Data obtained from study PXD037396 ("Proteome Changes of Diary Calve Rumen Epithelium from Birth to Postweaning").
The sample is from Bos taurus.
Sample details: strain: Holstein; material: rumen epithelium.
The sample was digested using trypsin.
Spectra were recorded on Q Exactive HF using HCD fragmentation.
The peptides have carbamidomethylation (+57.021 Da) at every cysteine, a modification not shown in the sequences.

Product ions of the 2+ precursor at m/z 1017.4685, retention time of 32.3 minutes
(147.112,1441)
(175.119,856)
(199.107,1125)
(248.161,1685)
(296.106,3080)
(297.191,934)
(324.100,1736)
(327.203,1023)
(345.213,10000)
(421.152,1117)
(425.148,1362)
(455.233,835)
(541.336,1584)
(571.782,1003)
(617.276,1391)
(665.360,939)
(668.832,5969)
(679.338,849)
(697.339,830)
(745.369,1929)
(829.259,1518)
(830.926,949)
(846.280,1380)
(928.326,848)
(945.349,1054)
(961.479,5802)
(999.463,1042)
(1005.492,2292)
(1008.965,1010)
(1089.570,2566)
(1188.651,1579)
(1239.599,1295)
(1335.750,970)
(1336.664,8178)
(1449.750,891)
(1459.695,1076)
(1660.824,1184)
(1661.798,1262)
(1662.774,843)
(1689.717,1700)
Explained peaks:
  147.112 y1 +K
  248.161 y2 +T
  345.213 y3 +P
  541.336 y5 +PV
  961.479 y8 +PCY
  1089.570 y9 +K
  1188.651 y10 +V
  1449.750 y12 +NF
  324.100 b2 +CY
  425.148 b3 +T
  846.280 b6 +CNF
  945.349 b7 +V
  1689.717 b13
  327.203 y3-18
  829.259 b6-17
  928.326 b7-17
  296.106 a2
  199.107 internal PT
  421.152 internal PCY
  617.276 internal PCYPV
Candidate peptides:
- CYTCNFVKPCYPVPTK - 0.99
Mods: only the fixed ones
Molecular formula: C91H136N22O25S3
Monoisotopic mass: 2032.9209 Da
Precursor mass error: +0.8 ppm
From protein: Lymphocyte antigen 6 complex locus G6E (LY6G6E, A2VDW0)
Taxon: Bos taurus
Neutral mass: 2032.922 Da